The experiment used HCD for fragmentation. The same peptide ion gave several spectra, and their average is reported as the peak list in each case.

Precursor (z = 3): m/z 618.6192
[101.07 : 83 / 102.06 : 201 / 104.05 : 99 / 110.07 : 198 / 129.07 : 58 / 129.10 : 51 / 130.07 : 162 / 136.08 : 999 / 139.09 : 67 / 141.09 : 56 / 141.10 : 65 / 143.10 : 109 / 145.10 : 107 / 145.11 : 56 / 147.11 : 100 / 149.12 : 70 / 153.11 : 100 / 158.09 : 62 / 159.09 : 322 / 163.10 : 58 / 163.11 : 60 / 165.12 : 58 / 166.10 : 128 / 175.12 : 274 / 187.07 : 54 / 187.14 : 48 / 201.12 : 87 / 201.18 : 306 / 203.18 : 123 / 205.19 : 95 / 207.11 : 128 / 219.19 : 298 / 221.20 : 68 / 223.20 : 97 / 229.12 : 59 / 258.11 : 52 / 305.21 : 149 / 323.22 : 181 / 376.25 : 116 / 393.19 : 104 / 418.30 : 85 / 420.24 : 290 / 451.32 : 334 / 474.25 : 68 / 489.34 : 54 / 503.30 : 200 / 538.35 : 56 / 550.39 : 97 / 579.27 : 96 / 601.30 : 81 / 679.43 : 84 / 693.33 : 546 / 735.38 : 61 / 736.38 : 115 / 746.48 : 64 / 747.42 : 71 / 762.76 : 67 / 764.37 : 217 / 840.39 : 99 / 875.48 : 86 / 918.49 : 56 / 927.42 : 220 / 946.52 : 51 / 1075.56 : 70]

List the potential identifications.
(+304.21)-DTGDAYSFNWSMR
Certainty: 99%

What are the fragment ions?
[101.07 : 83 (none) / 102.06 : 201 (none) / 104.05 : 99 (immonium M) / 110.07 : 198 (none) / 129.07 : 58 (none) / 129.10 : 51 (none) / 130.07 : 162 (none) / 136.08 : 999 (immonium Y) / 139.09 : 67 (none) / 141.09 : 56 (none) / 141.10 : 65 (none) / 143.10 : 109 (none) / 145.10 : 107 (none) / 145.11 : 56 (none) / 147.11 : 100 (none) / 149.12 : 70 (none) / 153.11 : 100 (none) / 158.09 : 62 (y1-NH3) / 159.09 : 322 (immonium W) / 163.10 : 58 (none) / 163.11 : 60 (none) / 165.12 : 58 (none) / 166.10 : 128 (none) / 175.12 : 274 (y1) / 187.07 : 54 (none) / 187.14 : 48 (none) / 201.12 : 87 (none) / 201.18 : 306 (none) / 203.18 : 123 (none) / 205.19 : 95 (none) / 207.11 : 128 (none) / 219.19 : 298 (none) / 221.20 : 68 (none) / 223.20 : 97 (none) / 229.12 : 59 (none) / 258.11 : 52 (none) / 305.21 : 149 (cleaved tag) / 323.22 : 181 (none) / 376.25 : 116 (none) / 393.19 : 104 (y3) / 418.30 : 85 (none) / 420.24 : 290 (b1) / 451.32 : 334 (none) / 474.25 : 68 (none) / 489.34 : 54 (none) / 503.30 : 200 (none) / 538.35 : 56 (none) / 550.39 : 97 (none) / 579.27 : 96 (y4) / 601.30 : 81 (none) / 679.43 : 84 (none) / 693.33 : 546 (b4) / 735.38 : 61 (none) / 736.38 : 115 (a5) / 746.48 : 64 (none) / 747.42 : 71 (none) / 762.76 : 67 (none) / 764.37 : 217 (b5) / 840.39 : 99 (y6) / 875.48 : 86 (none) / 918.49 : 56 (none) / 927.42 : 220 (b6) / 946.52 : 51 (none) / 1075.56 : 70 (none)]

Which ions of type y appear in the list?
y1, y3, y4 and y6.

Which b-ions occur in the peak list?
b1, b4, b5 and b6.